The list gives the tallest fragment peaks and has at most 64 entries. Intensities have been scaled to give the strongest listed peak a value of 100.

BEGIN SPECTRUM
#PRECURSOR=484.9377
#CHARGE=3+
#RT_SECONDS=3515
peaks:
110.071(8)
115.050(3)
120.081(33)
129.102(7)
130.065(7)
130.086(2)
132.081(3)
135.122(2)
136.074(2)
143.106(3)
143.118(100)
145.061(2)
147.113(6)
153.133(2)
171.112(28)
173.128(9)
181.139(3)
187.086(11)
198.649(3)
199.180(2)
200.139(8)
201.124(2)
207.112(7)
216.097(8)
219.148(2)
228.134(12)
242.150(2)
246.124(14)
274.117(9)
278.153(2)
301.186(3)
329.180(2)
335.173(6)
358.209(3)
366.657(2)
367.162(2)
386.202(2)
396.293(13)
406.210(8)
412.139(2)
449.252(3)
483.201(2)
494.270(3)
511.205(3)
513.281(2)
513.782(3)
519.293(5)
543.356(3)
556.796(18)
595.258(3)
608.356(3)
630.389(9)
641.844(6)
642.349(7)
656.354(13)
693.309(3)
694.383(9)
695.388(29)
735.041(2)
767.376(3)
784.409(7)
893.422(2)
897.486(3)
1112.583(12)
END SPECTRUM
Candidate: AVGISGAIQHLAGMK
Certainty: 99%
Mods: none
Theoretical neutral mass: 1451.7919 Da
Mass error: -0.4 ppm
Explained intensity: 58%
From protein: Electron transfer flavoprotein subunit alpha, mitochondrial (ETFA, P13804)
Observed mass: 1451.791 Da
Residues the ladder does not order: A1-V2, G6-A7
Peak labels:
  147.113 y(1)
  278.153 y(2)
  335.173 y(3)
  406.210 y(4)
  519.293 y(5)
  656.354 y(6)
  784.409 y(7)
  897.486 y(8)
  449.252 y(8) 2+
  513.281 y(10) 2+
  1112.583 y(11)
  556.796 y(11) 2+
  641.844 y(13) 2+
  171.112 b(2)
  228.134 b(3)
  129.102 y(1)-H2O
  130.086 y(1)-NH3
  767.376 y(7)-NH3
  143.118 a(2)
  200.139 a(3)
  145.061 int(SG)
  173.128 int(IS-CO)
  201.124 int(IS)
  216.097 int(SGA)
  242.150 int(IQ)
  329.180 int(ISGA)
  110.071 H immonium
  642.349 y(13) 2+ isotope

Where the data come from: Sample species: Homo sapiens. Lysis, acetone precipitation, two-step trypsin digestion, high-pH fractionation into 8 fractions, nano-LC (3 h gradient, C18) on an Orbitrap mass spectrometer, MaxQuant SILAC quantification. Recorded for this sample: run type: fraction series; material: primary fibroblasts, quiescent; genotype: mixed 1:1: Atg5 knockout and wild type with vector; method: SILAC 13C6 Arg/Lys heavy (wild type) vs light (Atg5-/-), high-pH fractionation, Q Exactive; silac mix: heavy wild type plus vector, light Atg5-/-; fraction: fraction 8. Fragmentation | HCD.